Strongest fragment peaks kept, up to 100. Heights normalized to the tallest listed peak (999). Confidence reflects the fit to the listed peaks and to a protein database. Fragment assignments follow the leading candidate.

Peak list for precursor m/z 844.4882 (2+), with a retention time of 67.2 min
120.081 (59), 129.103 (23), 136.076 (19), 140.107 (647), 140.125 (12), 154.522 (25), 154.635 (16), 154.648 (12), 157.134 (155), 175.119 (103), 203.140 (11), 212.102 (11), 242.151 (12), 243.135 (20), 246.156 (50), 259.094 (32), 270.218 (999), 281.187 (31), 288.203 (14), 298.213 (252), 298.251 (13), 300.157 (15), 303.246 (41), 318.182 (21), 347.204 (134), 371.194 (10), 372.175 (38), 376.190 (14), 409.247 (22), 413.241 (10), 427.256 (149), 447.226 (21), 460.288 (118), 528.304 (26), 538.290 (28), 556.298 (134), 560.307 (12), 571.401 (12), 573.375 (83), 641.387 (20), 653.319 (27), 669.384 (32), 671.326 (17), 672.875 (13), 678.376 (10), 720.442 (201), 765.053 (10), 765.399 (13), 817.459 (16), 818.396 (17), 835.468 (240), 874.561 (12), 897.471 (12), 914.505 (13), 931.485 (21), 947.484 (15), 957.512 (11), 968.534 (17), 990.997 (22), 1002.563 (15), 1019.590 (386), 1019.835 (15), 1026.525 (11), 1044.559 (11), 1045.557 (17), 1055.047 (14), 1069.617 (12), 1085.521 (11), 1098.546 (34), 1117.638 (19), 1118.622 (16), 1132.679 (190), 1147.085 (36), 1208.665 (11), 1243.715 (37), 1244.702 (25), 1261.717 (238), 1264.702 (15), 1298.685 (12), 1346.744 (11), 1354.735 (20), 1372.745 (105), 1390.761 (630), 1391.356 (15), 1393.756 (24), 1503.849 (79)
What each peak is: 120.081 imm F, 157.134 a1, 175.119 y1, 243.135 internal-IE, 246.156 y2, 259.094 internal-EE, 270.218 a2, 281.187 b2-NH3, 298.213 b2, 300.157 internal-K[Propionyl]D, 347.204 y3, 372.175 internal-IEE, 376.190 internal-DFL, 409.247 b3-H2O, 413.241 internal-IK[Propionyl]D, 427.256 b3, 447.226 internal-K[Propionyl]DF, 460.288 y4, 528.304 a4, 538.290 b4-H2O, 556.298 b4, 560.307 internal-IK[Propionyl]DF, 573.375 y5, 641.387 a5, 669.384 b5, 720.442 y6, 817.459 y7-H2O, 835.468 y7, 968.534 b7, 1002.563 y8-NH3, 1019.590 y8, 1132.679 y9, 1243.715 y10-H2O, 1244.702 y10-NH3, 1261.717 y10, 1372.745 y11-H2O, 1390.761 y11, 1503.849 y12
Rank 1: K[Propionyl]IEEIK[Propionyl]DFLLTAR (fairly high)
PTMs: propionylation on K1 and propionylation on K6
Elemental formula: C78H130N18O23
Monoisotopic mass: 1686.9556 Da
Precursor mass error: +3.7 ppm
Matched intensity: 77%
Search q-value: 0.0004
From protein: Large ribosomal subunit protein eL38 (RPL38, P63173)
Location: 4-16

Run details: Sample from Homo sapiens. Experimental condition: strain: U2OS; material: cells (histone gel bands from total extract). Digestion of the proteins employed trypsin. Fragmentation was carried out by HCD, with Q Exactive HF as the instrument.